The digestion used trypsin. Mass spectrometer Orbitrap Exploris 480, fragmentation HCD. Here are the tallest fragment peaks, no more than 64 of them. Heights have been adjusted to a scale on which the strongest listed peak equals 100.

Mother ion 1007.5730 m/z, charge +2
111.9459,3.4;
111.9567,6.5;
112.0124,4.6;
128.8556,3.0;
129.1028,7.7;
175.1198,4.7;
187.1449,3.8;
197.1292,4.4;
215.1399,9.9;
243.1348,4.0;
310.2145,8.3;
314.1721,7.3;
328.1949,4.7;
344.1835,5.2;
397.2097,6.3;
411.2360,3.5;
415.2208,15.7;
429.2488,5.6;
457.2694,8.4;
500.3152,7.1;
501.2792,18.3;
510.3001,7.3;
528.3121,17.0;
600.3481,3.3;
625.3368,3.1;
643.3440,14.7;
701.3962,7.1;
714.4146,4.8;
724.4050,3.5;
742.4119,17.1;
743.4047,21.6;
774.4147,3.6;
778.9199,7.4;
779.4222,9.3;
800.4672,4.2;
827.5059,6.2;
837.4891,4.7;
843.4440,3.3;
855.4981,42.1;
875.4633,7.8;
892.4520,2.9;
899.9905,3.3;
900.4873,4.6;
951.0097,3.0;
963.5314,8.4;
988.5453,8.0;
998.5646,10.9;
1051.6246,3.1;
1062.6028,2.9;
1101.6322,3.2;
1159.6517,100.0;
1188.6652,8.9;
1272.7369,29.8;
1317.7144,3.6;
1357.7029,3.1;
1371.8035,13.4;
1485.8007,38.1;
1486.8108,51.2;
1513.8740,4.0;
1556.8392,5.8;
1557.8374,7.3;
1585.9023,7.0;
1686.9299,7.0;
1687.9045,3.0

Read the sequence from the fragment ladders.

The precursor has m/z 1007.5730 and charge 2+, which gives a neutral mass of 2013.131 Da.

y-ion series, C-terminus onward, starting at 19.018 (water plus a proton):
y1 175.1198: +156.1020 = R
y? 501.2792: +326.1594 = an unresolved gap
y? 600.3481: +99.0689 = V
y? 701.3962: +101.0481 = T
y? 800.4672: +99.0710 = V
y? 963.5314: +163.0642 = Y
y? 1062.6028: +99.0714 = V
y? 1159.6517: +97.0489 = P
y? 1272.7369: +113.0852 = L/I
y? 1371.8035: +99.0666 = V
y? 1585.9023: +214.0988 = a gap, perhaps D + V
MH+ minus the last y ion: 428.24 = an unresolved gap

b-ion series, N-terminus onward, starting at 1.007 (a proton):
b? 328.1949: +327.1876 = an unresolved gap
b? 429.2488: +101.0539 = T
b? 528.3121: +99.0633 = V
b? 643.3440: +115.0319 = D
b? 742.4119: +99.0679 = V
b? 855.4981: +113.0862 = L/I
b? 1051.6246: +196.1265 = a gap, perhaps P + V
b? 1513.8740: +462.2494 = an unresolved gap

These singly charged ions give only part of the sequence: {327.1876}TVDVLPVYVTV{326.1594}R. Any L could be I.

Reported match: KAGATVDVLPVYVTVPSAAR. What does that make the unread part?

327.1876 = KAGA (calculated 327.191)
326.1594 = PSAA (calculated 326.159)
Calculated mass 2013.126 Da; observed 2013.131 Da.

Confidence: 0.99
Assigned peaks:
175.1198 → y1
197.1292 → int PV
310.2145 → int VLP
314.1721 → int VDV
328.1949 → b4
411.2360 → b5-H2O
415.2208 → int TVDV
429.2488 → b5
501.2792 → y5
510.3001 → b6-H2O
528.3121 → b6
600.3481 → y6
625.3368 → b7-H2O
643.3440 → b7
701.3962 → y7
714.4146 → a8
724.4050 → b8-H2O
742.4119 → b8
800.4672 → y8
827.5059 → a9
837.4891 → b9-H2O
855.4981 → b9
963.5314 → y9
998.5646 → precursor-H2O 2+
1051.6246 → b11
1062.6028 → y10
1159.6517 → y11
1272.7369 → y12
1371.8035 → y13
1513.8740 → b15
1585.9023 → y15